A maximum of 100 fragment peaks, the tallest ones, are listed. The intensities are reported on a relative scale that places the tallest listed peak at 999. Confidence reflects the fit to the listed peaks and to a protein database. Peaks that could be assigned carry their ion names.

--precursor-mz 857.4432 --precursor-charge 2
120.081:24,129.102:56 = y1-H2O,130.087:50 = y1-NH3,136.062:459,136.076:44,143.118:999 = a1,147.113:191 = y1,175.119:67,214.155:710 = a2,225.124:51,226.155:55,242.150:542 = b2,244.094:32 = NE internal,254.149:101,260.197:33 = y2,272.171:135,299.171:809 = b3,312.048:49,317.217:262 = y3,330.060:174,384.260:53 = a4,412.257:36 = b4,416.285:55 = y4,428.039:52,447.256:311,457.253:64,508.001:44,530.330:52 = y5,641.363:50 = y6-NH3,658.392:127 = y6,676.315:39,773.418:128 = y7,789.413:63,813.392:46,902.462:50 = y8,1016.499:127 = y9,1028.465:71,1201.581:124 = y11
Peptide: (+57.02)-LAGLTGQNEDQNVGIK, medium
Observed mass: 1712.872 Da

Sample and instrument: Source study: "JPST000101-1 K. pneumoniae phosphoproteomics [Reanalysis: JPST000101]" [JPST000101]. organism=Klebsiella pneumoniae. Recorded for this sample: extract: phosphopeptide enrichment. enzyme=trypsin. Acquisition instrument: TripleTOF 5600.